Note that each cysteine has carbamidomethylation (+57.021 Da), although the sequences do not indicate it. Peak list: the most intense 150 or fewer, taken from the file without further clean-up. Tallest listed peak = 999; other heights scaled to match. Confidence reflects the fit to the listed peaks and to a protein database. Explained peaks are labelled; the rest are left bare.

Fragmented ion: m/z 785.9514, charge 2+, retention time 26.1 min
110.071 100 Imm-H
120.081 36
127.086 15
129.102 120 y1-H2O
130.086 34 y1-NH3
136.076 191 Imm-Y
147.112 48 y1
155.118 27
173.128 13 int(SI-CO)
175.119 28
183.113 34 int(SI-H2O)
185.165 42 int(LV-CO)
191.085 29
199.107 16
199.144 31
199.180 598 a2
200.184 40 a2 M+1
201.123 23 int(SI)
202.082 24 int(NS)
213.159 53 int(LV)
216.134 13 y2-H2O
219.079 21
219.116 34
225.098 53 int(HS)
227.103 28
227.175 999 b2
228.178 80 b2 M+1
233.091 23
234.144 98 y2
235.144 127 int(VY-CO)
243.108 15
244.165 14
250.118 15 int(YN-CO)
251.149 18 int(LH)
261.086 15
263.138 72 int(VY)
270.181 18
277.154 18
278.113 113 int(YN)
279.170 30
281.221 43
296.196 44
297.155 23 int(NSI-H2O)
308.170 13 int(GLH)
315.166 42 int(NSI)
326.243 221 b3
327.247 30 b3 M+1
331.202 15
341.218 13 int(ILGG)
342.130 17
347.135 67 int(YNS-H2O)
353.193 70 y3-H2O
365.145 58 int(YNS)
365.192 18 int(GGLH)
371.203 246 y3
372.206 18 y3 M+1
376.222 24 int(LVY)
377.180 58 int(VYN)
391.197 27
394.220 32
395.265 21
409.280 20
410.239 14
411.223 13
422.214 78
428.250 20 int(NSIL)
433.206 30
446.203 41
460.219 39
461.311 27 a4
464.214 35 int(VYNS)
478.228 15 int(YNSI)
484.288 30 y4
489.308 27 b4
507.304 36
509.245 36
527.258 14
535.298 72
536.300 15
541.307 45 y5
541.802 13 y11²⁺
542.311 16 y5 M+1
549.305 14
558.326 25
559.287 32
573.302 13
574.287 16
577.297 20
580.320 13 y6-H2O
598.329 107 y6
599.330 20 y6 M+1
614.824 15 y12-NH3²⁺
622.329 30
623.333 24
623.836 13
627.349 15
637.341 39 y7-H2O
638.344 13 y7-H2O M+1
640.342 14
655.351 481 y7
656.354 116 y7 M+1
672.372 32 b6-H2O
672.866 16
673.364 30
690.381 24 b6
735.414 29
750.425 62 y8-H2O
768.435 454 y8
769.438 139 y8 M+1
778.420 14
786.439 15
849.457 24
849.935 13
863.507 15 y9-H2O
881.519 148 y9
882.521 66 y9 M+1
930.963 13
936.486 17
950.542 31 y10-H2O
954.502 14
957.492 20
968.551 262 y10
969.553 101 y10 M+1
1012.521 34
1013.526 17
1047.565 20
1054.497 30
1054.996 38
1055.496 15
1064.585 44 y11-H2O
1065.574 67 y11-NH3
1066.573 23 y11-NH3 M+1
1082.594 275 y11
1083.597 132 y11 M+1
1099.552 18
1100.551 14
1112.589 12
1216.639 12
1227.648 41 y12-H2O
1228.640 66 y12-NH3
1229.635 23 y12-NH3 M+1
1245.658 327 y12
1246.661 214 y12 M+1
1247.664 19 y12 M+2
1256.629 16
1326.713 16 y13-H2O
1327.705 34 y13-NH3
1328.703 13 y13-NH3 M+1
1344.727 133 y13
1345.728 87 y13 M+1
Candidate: LLVYNSILGGGLHSK (prob. 99%)
Mods: none; Share of listed intensity explained: 82%; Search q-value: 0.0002; Protein: Peptidase M16 domain protein (Cthe_0986, A3DE39); Observed mass: 1569.888 Da; Order taken from the database: none

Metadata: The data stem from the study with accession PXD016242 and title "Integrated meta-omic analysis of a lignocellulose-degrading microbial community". Proteolysis was carried out with trypsin. The instrument was Q Exactive, and the fragmentation method was HCD.